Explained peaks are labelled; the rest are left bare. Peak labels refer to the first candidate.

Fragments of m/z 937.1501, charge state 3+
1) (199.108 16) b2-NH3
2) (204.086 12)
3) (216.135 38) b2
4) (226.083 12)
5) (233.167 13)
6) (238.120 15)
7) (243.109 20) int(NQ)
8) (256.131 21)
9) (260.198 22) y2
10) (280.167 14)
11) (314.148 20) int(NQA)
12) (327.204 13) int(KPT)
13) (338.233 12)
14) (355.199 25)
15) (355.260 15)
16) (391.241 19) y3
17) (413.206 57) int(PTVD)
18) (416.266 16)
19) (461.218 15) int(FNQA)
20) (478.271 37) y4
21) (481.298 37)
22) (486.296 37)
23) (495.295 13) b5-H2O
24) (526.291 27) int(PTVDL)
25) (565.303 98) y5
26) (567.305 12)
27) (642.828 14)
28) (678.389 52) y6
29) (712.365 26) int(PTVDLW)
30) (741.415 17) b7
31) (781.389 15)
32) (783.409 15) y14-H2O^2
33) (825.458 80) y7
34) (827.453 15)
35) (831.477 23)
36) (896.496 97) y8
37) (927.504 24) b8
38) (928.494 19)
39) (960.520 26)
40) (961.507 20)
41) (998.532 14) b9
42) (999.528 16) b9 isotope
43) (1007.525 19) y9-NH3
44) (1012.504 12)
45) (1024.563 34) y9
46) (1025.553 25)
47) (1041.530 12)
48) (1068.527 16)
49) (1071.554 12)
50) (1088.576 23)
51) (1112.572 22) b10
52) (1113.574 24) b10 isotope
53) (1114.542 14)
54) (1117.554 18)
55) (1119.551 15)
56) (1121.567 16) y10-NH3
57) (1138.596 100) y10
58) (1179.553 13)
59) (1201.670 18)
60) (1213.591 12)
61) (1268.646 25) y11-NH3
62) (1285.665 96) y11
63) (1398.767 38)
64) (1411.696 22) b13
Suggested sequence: SKPTVDLWANNGQLFNQAFISSMIK - high, 99%
PTMs: none
Monoisotopic mass: 2808.4269 Da
Error: +0.6 ppm
Share of listed intensity explained: 65%
Bonds covered: 16 of 24
Neutral mass: 2808.428 Da
Order not fixed by the main ion series: S1-K2, P3-L7, N11-Q13, I24-K25

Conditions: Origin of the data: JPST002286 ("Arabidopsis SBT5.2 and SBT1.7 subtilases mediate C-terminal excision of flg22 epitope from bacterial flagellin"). Experimental condition: organism: Arabidopsis thaliana; strain: Columbia; material: submerged culture medium; genotype: wild type; medium: B5 liquid medium with 1% sucrose; extract: Lys-C/trypsin digest. Proteins were digested with trypsin. These are HCD spectra acquired on Q Exactive.